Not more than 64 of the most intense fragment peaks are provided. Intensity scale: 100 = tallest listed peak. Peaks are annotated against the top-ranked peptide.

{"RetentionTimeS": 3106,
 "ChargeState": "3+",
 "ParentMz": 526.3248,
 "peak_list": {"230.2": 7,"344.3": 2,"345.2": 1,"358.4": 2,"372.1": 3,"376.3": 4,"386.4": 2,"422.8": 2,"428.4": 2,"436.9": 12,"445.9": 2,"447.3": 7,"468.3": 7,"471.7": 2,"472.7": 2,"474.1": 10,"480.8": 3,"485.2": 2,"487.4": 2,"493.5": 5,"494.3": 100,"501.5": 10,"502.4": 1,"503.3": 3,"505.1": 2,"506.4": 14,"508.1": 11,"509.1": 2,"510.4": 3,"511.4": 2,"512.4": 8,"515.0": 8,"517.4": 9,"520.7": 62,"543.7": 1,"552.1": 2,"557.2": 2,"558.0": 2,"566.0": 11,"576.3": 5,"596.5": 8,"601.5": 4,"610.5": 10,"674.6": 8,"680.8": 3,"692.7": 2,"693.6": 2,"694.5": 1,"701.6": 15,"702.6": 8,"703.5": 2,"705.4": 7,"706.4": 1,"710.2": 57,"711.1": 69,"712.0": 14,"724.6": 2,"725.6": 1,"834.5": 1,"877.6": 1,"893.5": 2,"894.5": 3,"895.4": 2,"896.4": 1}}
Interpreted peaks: 520.7 precursor-H2O³⁺ | 436.9 b3²⁺ | 566.0 b5²⁺ | 501.5 b4²⁺ | 596.5 y6²⁺ | 447.3 y2 | 705.4 y4 | 576.3 y3 | 376.3 y1 | 601.5 b6²⁺ | 386.4 b1 | 706.4 y4 13C
Likeliest peptide: (tmt)-RK(tmt)EEEAK(tmt)
Confidence in the match: confident, 99%
Alternative assignments: none close
Modified residues: a TMT 6/10/11-plex tag on the N-terminus, a TMT 6/10/11-plex tag on K2 and a TMT 6/10/11-plex tag on K7
Chemical formula: C60[13C]12H124N15[15N]3O20
Precursor error: -1.7 ppm
Matched intensity: 24%
Backbone bonds with an ion: 5 of 6
Protein's organism: Rattus norvegicus
Observed mass: 1575.953 Da

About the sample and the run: The material is from Rattus norvegicus. Sample conditions: strain: Han Wistar (RjHan:WI); time: 12 weeks on diet; diet: CDAA and CSAA animals mixed in one TMT plex. Enzyme: trypsin. Which instrument and fragmentation? Orbitrap Fusion Lumos and CID. Fragment masses are of low resolution, good to about 0.5 m/z.